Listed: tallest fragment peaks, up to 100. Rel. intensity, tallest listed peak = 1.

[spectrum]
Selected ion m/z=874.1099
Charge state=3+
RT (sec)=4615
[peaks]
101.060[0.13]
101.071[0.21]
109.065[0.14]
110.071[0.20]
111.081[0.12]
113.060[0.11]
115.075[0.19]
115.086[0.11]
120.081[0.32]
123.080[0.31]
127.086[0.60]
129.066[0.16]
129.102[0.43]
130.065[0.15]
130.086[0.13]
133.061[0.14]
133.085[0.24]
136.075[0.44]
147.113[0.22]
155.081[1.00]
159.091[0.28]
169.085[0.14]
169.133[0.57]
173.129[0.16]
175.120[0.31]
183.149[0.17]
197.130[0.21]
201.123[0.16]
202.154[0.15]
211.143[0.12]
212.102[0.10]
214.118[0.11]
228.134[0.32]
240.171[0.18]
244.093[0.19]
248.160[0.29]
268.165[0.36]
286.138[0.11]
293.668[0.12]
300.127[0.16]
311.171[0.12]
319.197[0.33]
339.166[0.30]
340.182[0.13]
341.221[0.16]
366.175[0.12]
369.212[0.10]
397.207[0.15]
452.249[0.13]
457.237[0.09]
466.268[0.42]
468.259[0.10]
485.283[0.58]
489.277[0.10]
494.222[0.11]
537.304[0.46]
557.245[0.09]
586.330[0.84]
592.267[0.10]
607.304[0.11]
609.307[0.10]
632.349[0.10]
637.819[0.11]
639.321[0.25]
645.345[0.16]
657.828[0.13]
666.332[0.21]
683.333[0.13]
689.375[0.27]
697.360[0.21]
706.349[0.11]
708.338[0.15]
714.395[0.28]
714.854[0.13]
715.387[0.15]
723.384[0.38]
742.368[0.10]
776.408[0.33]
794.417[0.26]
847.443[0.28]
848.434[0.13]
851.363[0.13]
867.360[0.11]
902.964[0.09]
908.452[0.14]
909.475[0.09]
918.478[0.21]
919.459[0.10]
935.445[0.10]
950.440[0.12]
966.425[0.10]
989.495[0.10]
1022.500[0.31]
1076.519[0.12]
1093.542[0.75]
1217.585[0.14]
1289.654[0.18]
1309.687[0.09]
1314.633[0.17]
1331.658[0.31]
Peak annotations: 110.071 is Imm-H | 120.081 is Imm-F | 127.086 is a2 | 129.102 is y1-H2O | 130.086 is y1-NH3 | 147.113 is y1 | 155.081 is b2 | 159.091 is Imm-W | 169.133 is int PV-CO | 183.149 is int PL-CO | 197.130 is int PV | 211.143 is int PL | 212.102 is int NP | 228.134 is int NL | 240.171 is a3 | 244.093 is int EN | 248.160 is y2 | 268.165 is b3 | 300.127 is int ANN | 311.171 is int NPV | 319.197 is y3 | 366.175 is int LDH | 369.212 is a4 | 397.207 is b4 | 466.268 is y4 | 494.222 is b5-NH3 | 537.304 is y5 | 607.304 is b6-NH3 | 609.307 is b11++ | 657.828 is b12-NH3++ | 666.332 is b12++ | 706.349 is y6-NH3 | 714.854 is b13++ | 723.384 is y6 | 776.408 is y7-H2O | 794.417 is y7 | 908.452 is y8 | 989.495 is b9 | 1022.500 is y9 | 1076.519 is y10-NH3 | 1093.542 is y10 | 1289.654 is y12 | 1314.633 is b12-NH3 | 1331.658 is b12
Peptide: GPLENLLDHLDNPVANNAWAFATK
Match confidence: 0.99
Theoretical neutral mass: 2619.3082 Da
Mass error: -0.1 ppm
Share of listed intensity explained: 54%
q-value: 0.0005
Protein match: Chlorophyll a-b binding protein 3, chloroplastic (LHCB3, Q9S7M0)
Protein's organism: Arabidopsis thaliana
Residues whose order the peaks leave open: G1-P2, N5-H9, L10-D11

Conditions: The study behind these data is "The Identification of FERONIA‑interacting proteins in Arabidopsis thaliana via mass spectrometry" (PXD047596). Organism: Arabidopsis thaliana. enzyme=trypsin. The peptide ions were fragmented by HCD; the mass spectrometer was Q Exactive HF-X.